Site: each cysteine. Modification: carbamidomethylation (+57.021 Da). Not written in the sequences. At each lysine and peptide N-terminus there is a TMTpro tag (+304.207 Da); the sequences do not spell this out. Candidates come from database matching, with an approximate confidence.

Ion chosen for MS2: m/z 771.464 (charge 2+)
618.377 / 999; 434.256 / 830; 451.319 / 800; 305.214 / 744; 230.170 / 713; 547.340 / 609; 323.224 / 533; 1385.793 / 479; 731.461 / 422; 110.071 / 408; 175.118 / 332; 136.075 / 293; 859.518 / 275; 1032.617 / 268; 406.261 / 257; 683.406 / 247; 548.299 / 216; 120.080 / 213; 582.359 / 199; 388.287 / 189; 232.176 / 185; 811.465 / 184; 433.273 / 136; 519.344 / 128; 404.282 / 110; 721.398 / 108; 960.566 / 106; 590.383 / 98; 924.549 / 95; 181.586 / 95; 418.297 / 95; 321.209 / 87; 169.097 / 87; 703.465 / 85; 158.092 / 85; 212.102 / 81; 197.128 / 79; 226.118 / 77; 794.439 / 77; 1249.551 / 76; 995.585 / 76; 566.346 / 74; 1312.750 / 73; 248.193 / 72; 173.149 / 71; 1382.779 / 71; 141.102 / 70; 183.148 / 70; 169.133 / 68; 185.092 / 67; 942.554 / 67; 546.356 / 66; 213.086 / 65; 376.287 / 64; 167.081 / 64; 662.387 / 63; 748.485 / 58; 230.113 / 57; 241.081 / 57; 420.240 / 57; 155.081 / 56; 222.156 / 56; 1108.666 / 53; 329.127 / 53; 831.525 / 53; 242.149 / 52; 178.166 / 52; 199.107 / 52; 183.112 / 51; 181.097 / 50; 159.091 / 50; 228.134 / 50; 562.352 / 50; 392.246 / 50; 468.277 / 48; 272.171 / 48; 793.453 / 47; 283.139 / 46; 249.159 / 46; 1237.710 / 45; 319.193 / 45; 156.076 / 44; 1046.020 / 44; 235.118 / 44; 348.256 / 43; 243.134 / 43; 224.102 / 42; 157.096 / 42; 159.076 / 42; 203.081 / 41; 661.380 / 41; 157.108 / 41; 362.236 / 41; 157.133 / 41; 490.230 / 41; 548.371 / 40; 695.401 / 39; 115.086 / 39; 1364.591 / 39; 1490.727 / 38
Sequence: ELALQTMK
Confidence: 0.99
Alternative assignments: -
PTMs: only the fixed ones
Formula: C56[13C]14H122N12[15N]4O19S
Calculated monoisotopic mass: 1540.9144 Da
Share of listed intensity explained: 45%
Backbone bonds with an ion: 7 of 7
Protein match: ATP-dependent RNA helicase DDX54 (Ddx54, Q8K4L0)
Peaks accounted for: y1 = 451.32 | y2 = 582.36 | y3 = 683.41 | y4 = 811.47 | y5 = 924.55 | y6 = 995.59 | y7 = 1108.67 | b1 = 434.26 | b2 = 547.34 | b3 = 618.38 | b4 = 731.46 | b5 = 859.52 | b6 = 960.57 | y4-H2O = 793.45 | y4-NH3 = 794.44 | b6-H2O = 942.55 | a1 = 406.26 | a2 = 519.34 | a3 = 590.38 | a4 = 703.47 | a5 = 831.53 | cleaved tag = 305.21

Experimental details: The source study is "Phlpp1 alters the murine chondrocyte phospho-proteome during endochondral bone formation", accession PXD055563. The sample comes from Mus musculus. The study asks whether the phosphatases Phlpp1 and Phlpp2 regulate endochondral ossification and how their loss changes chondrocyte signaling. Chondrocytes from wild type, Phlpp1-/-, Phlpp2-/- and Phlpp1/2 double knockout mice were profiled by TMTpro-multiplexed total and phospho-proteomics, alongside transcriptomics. Sample conditions: material: chondrocytes; extract: total protein (unenriched); fraction: 10. Digestion: trypsin. Tandem mass spectra were obtained on Orbitrap Fusion Lumos.